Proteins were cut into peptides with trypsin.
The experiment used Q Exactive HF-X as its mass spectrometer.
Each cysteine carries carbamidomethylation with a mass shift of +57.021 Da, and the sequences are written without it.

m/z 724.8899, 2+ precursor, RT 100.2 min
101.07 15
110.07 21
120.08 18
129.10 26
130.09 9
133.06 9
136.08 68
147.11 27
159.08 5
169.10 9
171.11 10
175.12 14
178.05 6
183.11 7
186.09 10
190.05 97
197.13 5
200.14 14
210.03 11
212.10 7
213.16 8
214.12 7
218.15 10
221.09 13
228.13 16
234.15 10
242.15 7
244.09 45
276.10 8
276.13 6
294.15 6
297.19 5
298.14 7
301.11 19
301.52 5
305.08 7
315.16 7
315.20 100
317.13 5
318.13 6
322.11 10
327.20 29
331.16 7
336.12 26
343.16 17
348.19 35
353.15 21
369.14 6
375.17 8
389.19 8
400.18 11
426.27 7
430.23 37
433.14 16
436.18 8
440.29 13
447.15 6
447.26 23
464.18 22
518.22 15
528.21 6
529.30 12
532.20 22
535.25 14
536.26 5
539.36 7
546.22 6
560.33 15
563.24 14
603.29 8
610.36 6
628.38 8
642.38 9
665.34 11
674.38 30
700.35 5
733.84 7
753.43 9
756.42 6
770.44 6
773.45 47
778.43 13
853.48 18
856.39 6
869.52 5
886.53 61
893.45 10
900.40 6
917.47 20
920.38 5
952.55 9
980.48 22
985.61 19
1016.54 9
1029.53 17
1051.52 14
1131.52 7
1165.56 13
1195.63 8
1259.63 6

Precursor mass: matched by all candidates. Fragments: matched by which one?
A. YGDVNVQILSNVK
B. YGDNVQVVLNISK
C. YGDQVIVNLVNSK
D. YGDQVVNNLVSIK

Pick C, YGDQVIVNLVNSK. Matched b and y ions per candidate: 4 for A, 4 for B, 12 for C and 7 for D.

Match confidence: near certain
Fragment annotation:
147.11,y(1) +K
234.15,y(2) +S
348.19,y(3) +N
447.26,y(4) +V
674.38,y(6) +NL
773.45,y(7) +V
886.53,y(8) +I
985.61,y(9) +V
221.09,b(2) +YG
336.12,b(3) +D
464.18,b(4) +Q
563.24,b(5) +V
129.10,y(1)-H2O
130.09,y(1)-NH3
331.16,y(3)-NH3
430.23,y(4)-NH3
756.42,y(7)-NH3
869.52,y(8)-NH3
447.15,b(4)-NH3
546.22,b(5)-NH3
436.18,a(4)
301.11,int GDQ
327.20,int IVN
343.16,int DQV
400.18,int GDQV
426.27,int VIVN
440.29,int QVIV
101.07,Imm-Q
136.08,Imm-Y